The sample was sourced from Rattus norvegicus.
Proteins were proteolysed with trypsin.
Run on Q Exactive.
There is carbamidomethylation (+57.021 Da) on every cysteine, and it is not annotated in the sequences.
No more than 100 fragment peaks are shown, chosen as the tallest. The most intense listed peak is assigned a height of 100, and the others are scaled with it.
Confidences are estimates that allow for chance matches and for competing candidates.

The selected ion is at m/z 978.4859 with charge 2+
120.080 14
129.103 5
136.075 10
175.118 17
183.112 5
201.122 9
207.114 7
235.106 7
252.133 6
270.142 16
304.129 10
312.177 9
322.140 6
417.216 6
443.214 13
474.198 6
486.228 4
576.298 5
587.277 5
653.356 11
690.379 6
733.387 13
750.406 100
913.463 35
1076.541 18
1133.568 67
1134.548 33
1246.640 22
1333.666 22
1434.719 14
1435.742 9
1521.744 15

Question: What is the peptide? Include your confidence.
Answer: LSSFSTSLGYYPPIMHR (99%)

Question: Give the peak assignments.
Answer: 120.080 imm(F), 136.075 imm(Y), 175.118 y1, 183.112 b2-18, 201.122 b2, 207.114 internal-SF-28, 235.106 internal-SF, 270.142 b3-18, 304.129 internal-SSF-18, 312.177 y2, 322.140 internal-SSF, 417.216 b4-18, 443.214 y3, 576.298 internal-PPIMH, 653.356 y5, 733.387 y6-17, 750.406 y6, 913.463 y7, 1076.541 y8, 1133.568 y9, 1246.640 y10, 1333.666 y11, 1434.719 y12, 1521.744 y13

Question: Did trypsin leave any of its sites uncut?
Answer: There are none.

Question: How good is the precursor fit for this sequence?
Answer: That is an error of -2.0 ppm, since the calculated m/z is 978.4878.